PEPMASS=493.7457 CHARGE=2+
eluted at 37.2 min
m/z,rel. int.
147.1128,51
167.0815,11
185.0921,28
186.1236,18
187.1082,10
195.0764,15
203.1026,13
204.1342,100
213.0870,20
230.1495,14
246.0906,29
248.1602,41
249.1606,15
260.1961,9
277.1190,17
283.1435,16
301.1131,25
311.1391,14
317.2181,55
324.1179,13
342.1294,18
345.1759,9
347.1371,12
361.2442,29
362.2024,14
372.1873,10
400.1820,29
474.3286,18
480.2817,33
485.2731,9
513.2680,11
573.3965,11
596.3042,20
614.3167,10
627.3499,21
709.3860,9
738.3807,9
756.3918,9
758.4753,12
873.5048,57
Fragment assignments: 147.1128: y1 +K, 204.1342: y2 +G, 317.2181: y3 +L, 480.2817: y4 +Y, 627.3499: y5 +F, 756.3918: y6 +E, 186.1236: y2-H2O, 187.1082: y2-NH3, 738.3807: y6-H2O, 213.0870: b2-H2O, 342.1294: b3-H2O, 203.1026: a2
Rank 1: ETEFYLGK
Assignment confidence: confident
Modifications: none | Elemental formula: C46H67N9O15 | Theoretical neutral mass: 985.4757 Da | Mass error: +1.2 ppm | Bond coverage: 6 of 7 | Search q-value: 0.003 | Species: Homo sapiens

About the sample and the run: This one is from Homo sapiens. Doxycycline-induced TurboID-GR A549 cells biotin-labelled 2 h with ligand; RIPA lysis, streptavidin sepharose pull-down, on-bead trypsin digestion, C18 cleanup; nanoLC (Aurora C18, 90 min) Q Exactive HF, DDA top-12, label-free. The protease used was trypsin. Fragmentation by HCD; spectra measured on Q Exactive HF.